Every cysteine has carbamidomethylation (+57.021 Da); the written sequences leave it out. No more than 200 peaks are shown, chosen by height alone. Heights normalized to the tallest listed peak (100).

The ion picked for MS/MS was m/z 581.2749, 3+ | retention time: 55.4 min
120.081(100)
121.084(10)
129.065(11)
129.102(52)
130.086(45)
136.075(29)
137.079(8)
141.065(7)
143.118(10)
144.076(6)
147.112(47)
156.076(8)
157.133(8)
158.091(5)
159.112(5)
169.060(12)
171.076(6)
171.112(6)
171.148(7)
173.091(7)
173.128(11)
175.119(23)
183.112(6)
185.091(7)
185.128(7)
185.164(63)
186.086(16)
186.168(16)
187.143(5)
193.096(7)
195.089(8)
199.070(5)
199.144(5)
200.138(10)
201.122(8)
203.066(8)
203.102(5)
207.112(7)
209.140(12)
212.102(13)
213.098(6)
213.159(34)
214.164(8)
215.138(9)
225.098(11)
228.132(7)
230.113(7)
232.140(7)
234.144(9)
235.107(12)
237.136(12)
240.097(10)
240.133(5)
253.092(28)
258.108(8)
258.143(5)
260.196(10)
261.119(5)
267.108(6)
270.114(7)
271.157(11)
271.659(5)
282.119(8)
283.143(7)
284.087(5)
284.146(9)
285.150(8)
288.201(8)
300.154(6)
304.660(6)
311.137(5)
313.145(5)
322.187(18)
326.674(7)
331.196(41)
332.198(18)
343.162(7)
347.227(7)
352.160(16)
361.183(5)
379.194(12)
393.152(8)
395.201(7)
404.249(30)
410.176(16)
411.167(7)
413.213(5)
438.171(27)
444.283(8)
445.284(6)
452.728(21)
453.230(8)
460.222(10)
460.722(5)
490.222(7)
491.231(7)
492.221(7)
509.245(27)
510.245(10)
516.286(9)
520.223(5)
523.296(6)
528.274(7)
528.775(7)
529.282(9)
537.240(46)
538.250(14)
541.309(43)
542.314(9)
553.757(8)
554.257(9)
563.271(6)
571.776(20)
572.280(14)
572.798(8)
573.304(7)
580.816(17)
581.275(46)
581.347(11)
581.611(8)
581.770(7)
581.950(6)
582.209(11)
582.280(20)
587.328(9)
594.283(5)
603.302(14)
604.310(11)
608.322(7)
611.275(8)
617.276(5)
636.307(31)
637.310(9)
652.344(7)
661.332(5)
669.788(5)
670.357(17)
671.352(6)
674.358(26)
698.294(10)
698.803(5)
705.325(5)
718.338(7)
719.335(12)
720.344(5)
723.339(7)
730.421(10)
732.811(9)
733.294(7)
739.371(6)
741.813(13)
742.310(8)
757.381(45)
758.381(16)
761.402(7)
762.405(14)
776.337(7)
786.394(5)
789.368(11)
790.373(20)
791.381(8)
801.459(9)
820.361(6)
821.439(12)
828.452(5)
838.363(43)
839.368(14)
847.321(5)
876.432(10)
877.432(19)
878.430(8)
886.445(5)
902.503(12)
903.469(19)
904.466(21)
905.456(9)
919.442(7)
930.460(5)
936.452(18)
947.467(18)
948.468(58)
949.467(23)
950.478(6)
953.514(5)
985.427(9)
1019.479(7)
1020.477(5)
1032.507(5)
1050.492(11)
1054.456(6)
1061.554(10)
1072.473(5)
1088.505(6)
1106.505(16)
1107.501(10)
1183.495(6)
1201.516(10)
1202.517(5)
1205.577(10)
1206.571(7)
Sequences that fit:
  GQDHVVSDFSEHGSLK [99%]
Calculated monoisotopic mass: 1740.8067 Da
Mass error: -2.2 ppm
Intensity explained: 48%
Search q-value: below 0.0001
Ions assigned:
| m/z | ion |
|---|---|
| 147.112 | y1 |
| 260.196 | y2 |
| 347.227 | y3 |
| 404.249 | y4 |
| 541.309 | y5 |
| 271.157 | y5++ |
| 757.381 | y7 |
| 379.194 | y7++ |
| 452.728 | y8++ |
| 1019.479 | y9 |
| 1106.505 | y10 |
| 553.757 | y10++ |
| 1205.577 | y11 |
| 186.086 | b2 |
| 438.171 | b4 |
| 537.240 | b5 |
| 636.307 | b6 |
| 723.339 | b7 |
| 838.363 | b8 |
| 985.427 | b9 |
| 1072.473 | b10 |
| 1201.516 | b11 |
| 669.788 | b12++ |
| 698.294 | b13++ |
| 741.813 | b14++ |
| 129.102 | y1-H2O |
| 130.086 | y1-NH3 |
| 523.296 | y5-H2O |
| 652.344 | y6-H2O |
| 326.674 | y6-H2O++ |
| 739.371 | y7-H2O |
| 886.445 | y8-H2O |
| 1088.505 | y10-H2O |
| 594.283 | y11-H2O++ |
| 169.060 | b2-NH3 |
| 284.087 | b3-NH3 |
| 705.325 | b7-H2O |
| 820.361 | b8-H2O |
| 1054.456 | b10-H2O |
| 1183.495 | b11-H2O |
| 732.811 | b14-H2O++ |
| 733.294 | b14-NH3++ |
| 158.091 | a2 |
| 410.176 | a4 |
| 509.245 | a5 |
| 581.275 | prec+++ |
| 171.148 | internal VV-CO |
| 173.128 | internal SL-CO |
| 183.112 | internal SL-H2O |
| 199.144 | internal VV |
| 201.122 | internal SL |
| 203.066 | internal SD |
| 207.112 | internal FS-CO |
| 209.140 | internal HV-CO |
| 225.098 | internal DH-CO |
| 235.107 | internal FS |
| 237.136 | internal HV |
| 240.133 | internal GSL-H2O |
| 253.092 | internal DH |
| 258.143 | internal GSL |
| 267.108 | internal EH |
| 282.119 | internal HGS |
| 352.160 | internal DHV |
| 395.201 | internal HGSL |
| 120.081 | immonium F |
| 121.084 | immonium F isotope |
| 271.659 | y5++ isotope |
| 453.230 | y8++ isotope |
| 510.245 | a5 isotope |
| 542.314 | y5 isotope |
| 554.257 | y10++ isotope |
| 581.611 | prec+++ isotope |
| 581.950 | prec+++ 2nd isotope |
| 637.310 | b6 isotope |
| 742.310 | b14++ isotope |
| 758.381 | y7 isotope |
| 839.368 | b8 isotope |
| 1020.477 | y9 isotope |
| 1107.501 | y10 isotope |
| 1202.517 | b11 isotope |
| 1206.571 | y11 isotope |

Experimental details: The sample derives from Mus musculus. Experimental condition: genotype: wild type. Proteins were digested with trypsin. Which instrument and fragmentation? Q Exactive Plus and HCD.